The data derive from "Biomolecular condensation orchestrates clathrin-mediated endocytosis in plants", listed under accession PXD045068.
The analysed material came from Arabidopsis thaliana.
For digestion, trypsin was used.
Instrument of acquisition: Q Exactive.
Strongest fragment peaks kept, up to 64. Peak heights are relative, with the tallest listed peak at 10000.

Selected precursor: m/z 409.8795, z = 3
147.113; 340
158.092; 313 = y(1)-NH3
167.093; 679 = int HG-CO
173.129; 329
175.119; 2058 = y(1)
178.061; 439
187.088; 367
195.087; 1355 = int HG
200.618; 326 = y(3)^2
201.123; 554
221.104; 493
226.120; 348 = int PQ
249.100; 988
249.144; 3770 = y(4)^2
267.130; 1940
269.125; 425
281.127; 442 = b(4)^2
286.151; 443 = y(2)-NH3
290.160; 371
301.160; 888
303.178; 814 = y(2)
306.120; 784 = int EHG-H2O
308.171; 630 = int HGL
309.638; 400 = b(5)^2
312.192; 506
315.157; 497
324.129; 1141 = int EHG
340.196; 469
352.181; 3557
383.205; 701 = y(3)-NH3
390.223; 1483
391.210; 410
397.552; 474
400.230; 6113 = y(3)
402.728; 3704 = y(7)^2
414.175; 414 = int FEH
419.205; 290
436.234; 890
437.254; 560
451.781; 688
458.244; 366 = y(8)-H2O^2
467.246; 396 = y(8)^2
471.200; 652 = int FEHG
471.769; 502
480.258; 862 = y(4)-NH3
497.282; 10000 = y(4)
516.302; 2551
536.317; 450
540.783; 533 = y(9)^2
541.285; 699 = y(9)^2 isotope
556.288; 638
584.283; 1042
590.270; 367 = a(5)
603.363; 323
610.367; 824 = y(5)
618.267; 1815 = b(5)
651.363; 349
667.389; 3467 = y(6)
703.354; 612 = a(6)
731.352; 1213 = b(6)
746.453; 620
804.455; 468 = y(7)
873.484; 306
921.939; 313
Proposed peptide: FFEHGLPPQR (confidence 99%)
Mods: none | Formula: C58H82N16O14 | Mass error: -2.4 ppm | Explained intensity: 66% | Bond coverage: 9 of 9 | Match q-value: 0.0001 | Measured neutral mass: 1226.617 Da